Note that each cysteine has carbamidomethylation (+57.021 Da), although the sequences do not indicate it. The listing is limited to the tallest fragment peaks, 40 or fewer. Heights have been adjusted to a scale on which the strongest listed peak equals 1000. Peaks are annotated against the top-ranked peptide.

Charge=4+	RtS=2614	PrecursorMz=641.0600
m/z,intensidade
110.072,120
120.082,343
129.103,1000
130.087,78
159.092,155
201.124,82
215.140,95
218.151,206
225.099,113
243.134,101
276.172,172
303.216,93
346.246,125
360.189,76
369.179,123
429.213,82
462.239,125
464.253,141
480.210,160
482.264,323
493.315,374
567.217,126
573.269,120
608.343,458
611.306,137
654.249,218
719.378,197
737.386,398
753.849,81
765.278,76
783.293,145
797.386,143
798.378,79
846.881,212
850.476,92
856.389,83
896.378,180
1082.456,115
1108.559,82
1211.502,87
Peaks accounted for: 218.151 is y(2) +AK; 346.246 is y(3) +K; 493.315 is y(4) +F; 608.343 is y(5) +D; 737.386 is y(6) +E; 850.476 is y(7) +I; 129.103 is y(1)-H2O; 130.087 is y(1)-NH3; 201.124 is y(2)-NH3; 719.378 is y(6)-H2O; 360.189 is y(6)-H2O++; 369.179 is b(3)-H2O; 482.264 is b(4)-H2O; 611.306 is b(5)-H2O; 797.386 is b(6)-H2O; 798.378 is b(6)-NH3; 215.140 is internal-IE-CO; 225.099 is internal-SH; 243.134 is internal-IE; 276.172 is internal-FK; 429.213 is internal-IEW; 462.239 is internal-DFKA; 110.072 is immonium H; 120.082 is immonium F; 159.092 is immonium W
Peptide call: EEKIEWLESHQ(deam)DADIEDFKAK
Match confidence: 65%
Also possible: EEKIEWLESHQDADIEDFKAK via the M+1 peak (prob. 25%)
From protein: Endoplasmic reticulum chaperone BiP (HSPA5, P11021); Protein positions: 599-619; Precursor neutral mass: 2560.211 Da

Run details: The sample analysed here came from Homo sapiens. MS2 fragmentation method: HCD.